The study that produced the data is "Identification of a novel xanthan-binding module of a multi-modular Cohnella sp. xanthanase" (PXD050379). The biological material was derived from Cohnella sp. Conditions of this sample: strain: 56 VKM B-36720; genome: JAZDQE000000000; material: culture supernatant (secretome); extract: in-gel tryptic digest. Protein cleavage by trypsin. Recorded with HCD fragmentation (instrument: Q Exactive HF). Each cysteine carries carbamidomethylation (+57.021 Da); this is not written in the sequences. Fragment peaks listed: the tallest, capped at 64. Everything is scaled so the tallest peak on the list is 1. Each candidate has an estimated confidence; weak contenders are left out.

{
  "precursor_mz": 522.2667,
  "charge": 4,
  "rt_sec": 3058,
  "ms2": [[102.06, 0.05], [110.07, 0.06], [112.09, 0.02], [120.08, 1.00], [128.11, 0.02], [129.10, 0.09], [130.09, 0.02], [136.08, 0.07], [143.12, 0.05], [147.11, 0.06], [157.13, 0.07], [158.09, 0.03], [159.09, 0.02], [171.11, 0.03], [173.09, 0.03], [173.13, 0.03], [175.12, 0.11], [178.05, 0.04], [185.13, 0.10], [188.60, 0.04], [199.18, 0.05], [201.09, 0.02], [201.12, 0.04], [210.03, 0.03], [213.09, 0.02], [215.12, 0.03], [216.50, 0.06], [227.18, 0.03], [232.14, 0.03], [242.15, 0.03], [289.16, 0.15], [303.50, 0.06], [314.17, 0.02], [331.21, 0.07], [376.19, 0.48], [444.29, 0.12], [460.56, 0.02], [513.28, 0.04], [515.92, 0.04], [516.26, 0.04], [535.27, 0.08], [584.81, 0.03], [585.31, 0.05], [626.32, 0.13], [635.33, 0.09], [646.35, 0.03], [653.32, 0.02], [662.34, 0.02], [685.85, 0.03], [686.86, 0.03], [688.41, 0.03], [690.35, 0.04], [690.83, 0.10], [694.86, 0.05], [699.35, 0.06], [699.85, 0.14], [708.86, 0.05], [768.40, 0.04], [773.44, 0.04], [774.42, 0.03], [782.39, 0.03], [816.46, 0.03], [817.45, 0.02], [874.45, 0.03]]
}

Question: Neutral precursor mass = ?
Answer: 2085.038 Da, which is the difference m/z − 1.00728 multiplied by 4.

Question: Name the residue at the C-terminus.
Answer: R (arginine).

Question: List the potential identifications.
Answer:
#1 IAETEKYPHVTFFFSGGR	near certain

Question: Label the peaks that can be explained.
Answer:
E immonium 102.06
H immonium 110.07
R-NH3 immonium 112.09
F immonium 120.08
Y immonium 136.08
a2+ 157.13
y1-NH3+ 158.09
int(AE-CO) 173.09
int(VT-CO) 173.13
y1+ 175.12
b2+ 185.13
y4++ 188.60
int(AE) 201.09
int(VT) 201.12
y2-NH3+ 215.12
y2+ 232.14
y3+ 289.16
b3+ 314.17
y4+ 376.19
b9++ 535.27
b10++ 584.81
y11++ 626.32
b11++ 635.33
y12-NH3++ 699.35
b12-H2O++ 699.85
b12++ 708.86
b13++ 782.39

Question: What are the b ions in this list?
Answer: b2, b3, b9, b10, b11, b12 and b13.